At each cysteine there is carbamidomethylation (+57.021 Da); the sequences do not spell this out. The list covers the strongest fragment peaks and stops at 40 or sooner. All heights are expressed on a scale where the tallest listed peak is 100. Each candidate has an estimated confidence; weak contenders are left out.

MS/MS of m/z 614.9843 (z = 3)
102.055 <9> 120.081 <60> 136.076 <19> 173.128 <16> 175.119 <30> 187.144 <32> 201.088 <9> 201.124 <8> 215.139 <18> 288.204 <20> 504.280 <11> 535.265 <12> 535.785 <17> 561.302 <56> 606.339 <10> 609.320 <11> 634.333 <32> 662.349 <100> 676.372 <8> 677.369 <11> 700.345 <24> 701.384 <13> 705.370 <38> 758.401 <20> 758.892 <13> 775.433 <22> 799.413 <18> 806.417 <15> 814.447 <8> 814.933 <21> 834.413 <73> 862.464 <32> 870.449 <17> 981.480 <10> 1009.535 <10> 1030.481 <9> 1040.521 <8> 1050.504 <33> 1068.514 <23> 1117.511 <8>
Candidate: RNTYVAEFSITGSELR, 0.99
Theoretical neutral mass: 1841.9272 Da
Explained intensity: 81%
Bond coverage: 11 of 15
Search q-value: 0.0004
Measured neutral mass: 1841.931 Da
Residues whose order the peaks leave open: R1-Y4, S13-E14
Explained peaks: {"102.055": "imm(E)", "120.081": "imm(F)", "136.076": "imm(Y)", "173.128": "int SI-CO", "175.119": "y1", "187.144": "int IT-CO", "201.088": "int AE", "201.124": "int SI", "215.139": "int IT", "288.204": "y2", "504.280": "y4", "535.265": "b4", "561.302": "y5", "606.339": "a5", "634.333": "b5", "662.349": "y6", "705.370": "b6", "758.401": "y7-NH3", "775.433": "y7", "806.417": "a7", "834.413": "b7", "862.464": "y8", "981.480": "b8", "1009.535": "y9", "1040.521": "a9", "1050.504": "b9-H2O", "1068.514": "b9"}

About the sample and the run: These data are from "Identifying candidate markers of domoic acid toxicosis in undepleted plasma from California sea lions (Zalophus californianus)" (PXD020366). Derived from Zalophus californianus. Conditions of this sample: material: plasma, undepleted. Cleavage enzyme: trypsin. Instrument for these spectra: Orbitrap Fusion Lumos.